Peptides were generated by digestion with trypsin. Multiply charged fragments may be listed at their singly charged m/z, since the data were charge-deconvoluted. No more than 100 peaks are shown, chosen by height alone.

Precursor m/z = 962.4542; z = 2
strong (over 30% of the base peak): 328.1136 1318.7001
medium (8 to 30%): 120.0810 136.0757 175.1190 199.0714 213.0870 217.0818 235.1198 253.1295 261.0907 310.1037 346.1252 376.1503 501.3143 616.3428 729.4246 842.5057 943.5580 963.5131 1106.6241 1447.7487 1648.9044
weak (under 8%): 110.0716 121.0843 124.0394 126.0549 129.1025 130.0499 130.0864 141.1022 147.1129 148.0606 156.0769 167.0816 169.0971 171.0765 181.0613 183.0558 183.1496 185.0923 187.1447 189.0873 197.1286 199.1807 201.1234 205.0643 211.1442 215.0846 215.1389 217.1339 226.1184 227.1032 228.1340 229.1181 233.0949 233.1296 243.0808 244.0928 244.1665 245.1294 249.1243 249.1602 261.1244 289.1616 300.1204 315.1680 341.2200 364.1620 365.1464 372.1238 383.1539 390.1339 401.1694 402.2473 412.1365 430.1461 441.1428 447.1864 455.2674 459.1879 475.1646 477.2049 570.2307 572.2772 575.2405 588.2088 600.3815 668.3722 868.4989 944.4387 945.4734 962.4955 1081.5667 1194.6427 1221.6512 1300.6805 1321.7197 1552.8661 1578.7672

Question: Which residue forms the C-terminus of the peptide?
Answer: R, that is, arginine.

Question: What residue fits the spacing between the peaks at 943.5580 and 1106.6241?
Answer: Spacing 163.0661 -> tyrosine (Y), residue mass 163.0633.

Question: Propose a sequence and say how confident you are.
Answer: ESEMEPDYTILDVLNR
Estimated probability: 99%

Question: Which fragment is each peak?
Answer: 175.1190 y1, 289.1616 y2, 402.2473 y3, 501.3143 y4, 616.3428 y5, 729.4246 y6, 842.5057 y7, 943.5580 y8, 1106.6241 y9, 1221.6512 y10, 1318.7001 y11, 1447.7487 y12, 1578.7672 y13, 217.0818 b2, 346.1252 b3, 1300.6805 y11-H2O, 199.0714 b2-H2O, 328.1136 b3-H2O, 189.0873 a2, 185.0923 PD-CO internal, 187.1447 TI-CO internal, 197.1286 TI-H2O internal, 201.1234 LD-CO internal, 213.0870 PD internal, 215.1389 TI internal, 227.1032 EP internal, 228.1340 LN internal, 229.1181 LD internal, 233.0949 EM-CO internal, 243.0808 EM-H2O internal, 261.0907 EM internal, 372.1238 EME-H2O internal, 376.1503 PDY internal, 390.1339 EME internal, 136.0757 Imm-Y

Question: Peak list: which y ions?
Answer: y1, y2, y3, y4, y5, y6, y7, y8, y9, y10, y11, y12 and y13.

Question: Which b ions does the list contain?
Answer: b2 and b3.

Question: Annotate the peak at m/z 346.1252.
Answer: That peak, m/z 346.1252, is b3: the first 3 residues (ESE), charge 1+.